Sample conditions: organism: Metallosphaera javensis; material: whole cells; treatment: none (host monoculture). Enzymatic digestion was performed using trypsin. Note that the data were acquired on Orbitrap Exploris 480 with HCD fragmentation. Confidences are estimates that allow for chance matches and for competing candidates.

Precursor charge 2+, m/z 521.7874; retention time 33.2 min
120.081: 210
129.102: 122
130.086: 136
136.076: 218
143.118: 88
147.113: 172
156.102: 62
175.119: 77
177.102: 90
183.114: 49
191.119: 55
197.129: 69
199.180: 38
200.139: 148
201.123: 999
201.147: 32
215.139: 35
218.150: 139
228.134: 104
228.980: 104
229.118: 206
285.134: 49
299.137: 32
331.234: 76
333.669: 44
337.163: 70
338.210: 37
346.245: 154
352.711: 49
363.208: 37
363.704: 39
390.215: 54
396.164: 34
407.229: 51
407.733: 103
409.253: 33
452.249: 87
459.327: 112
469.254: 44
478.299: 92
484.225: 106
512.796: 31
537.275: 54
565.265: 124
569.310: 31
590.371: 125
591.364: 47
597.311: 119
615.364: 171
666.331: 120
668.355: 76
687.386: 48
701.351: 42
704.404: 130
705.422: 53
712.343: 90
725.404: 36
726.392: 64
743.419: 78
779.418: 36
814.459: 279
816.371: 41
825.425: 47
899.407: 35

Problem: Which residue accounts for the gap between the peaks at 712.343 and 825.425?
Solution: Peak-to-peak difference 113.082; matches leucine or isoleucine (L/I), residue mass 113.084.

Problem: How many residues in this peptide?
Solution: Its length is 9 residues.

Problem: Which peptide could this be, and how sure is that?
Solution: DIAQHFLAK [99%]

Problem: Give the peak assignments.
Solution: y1 = 147.113 | y2 = 218.150 | y3 = 331.234 | y4 = 478.299 | y5 = 615.364 | y6 = 743.419 | y7 = 814.459 | y7++ = 407.733 | b2 = 229.118 | b6 = 712.343 | b7 = 825.425 | y1-H2O = 129.102 | y1-NH3 = 130.086 | y2-H2O = 200.139 | y6-NH3 = 726.392 | y6-NH3++ = 363.704 | a2 = 201.123 | internal HF = 285.134 | internal AQH = 337.163 | internal HFLA = 469.254 | imm F = 120.081

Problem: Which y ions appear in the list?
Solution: y1, y2, y3, y4, y5, y6 and y7.

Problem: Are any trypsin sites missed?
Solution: Missed sites: 0.

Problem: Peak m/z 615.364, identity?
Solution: m/z 615.364, ion y5, the last 5 residues (HFLAK), charge 1+.

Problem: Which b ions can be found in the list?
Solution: b2, b6 and b7.